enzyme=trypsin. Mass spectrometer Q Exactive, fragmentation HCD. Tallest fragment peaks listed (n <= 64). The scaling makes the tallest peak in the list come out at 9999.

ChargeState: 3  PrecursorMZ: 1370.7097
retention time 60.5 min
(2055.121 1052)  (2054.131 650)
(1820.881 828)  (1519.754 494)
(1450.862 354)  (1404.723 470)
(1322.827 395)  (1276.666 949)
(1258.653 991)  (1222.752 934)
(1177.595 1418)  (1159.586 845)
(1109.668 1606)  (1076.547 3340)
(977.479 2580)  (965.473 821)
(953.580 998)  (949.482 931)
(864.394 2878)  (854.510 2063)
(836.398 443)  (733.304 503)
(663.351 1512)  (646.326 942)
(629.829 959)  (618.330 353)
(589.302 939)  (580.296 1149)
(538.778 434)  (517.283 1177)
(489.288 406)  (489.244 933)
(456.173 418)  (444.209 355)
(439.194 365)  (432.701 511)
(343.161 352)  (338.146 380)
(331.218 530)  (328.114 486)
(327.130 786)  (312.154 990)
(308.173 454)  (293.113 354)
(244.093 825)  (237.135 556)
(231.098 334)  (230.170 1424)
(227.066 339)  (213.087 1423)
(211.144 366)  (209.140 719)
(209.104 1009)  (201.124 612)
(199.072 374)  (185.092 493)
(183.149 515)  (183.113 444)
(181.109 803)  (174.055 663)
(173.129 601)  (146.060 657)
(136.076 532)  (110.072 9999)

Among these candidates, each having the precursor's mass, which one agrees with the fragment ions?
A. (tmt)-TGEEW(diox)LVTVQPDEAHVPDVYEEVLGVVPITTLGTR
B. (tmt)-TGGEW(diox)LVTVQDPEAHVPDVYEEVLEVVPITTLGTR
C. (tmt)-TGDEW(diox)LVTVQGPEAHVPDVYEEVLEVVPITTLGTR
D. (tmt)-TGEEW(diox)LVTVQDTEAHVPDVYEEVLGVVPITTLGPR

Select D ((tmt)-TGEEW(diox)LVTVQDTEAHVPDVYEEVLGVVPITTLGPR). How many b and y ions match? 9 for A, 1 for B, 1 for C and 17 for D.

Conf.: high, 90%
Assigned peaks:
| m/z | ion |
|---|---|
| 110.072 | Imm-H |
| 136.076 | Imm-Y |
| 173.129 | internal-VT-CO |
| 181.109 | internal-AH-CO |
| 183.113 | internal-VT-H2O |
| 183.149 | internal-PI-CO |
| 185.092 | internal-PD-CO |
| 201.124 | internal-VT |
| 209.104 | internal-AH |
| 209.140 | internal-HV-CO |
| 211.144 | internal-PI |
| 213.087 | internal-PD |
| 230.170 | tag ion |
| 231.098 | internal-TE |
| 237.135 | internal-HV |
| 244.093 | internal-QD |
| 293.113 | internal-YE |
| 308.173 | internal-AHV |
| 312.154 | internal-VPD |
| 331.218 | b1 |
| 338.146 | internal-EAH |
| 343.161 | internal-VQD |
| 439.194 | internal-TEAH |
| 444.209 | internal-TVQD |
| 489.288 | a3 |
| 517.283 | b3 |
| 618.330 | a4 |
| 646.326 | b4 |
| 733.304 | internal-PDVYEE |
| 836.398 | a5 |
| 854.510 | y8 |
| 864.394 | b5 |
| 949.482 | a6 |
| 953.580 | y9 |
| 977.479 | b6 |
| 1076.547 | b7 |
| 1109.668 | y11 |
| 1159.586 | b8-H2O |
| 1177.595 | b8 |
| 1222.752 | y12 |
| 1258.653 | b9-H2O |
| 1276.666 | b9 |
| 1404.723 | b10 |
| 1450.862 | y14 |
| 1519.754 | b11 |
| 1820.881 | b14 |
| 2054.131 | y19 |
| 2055.121 | y19 13C |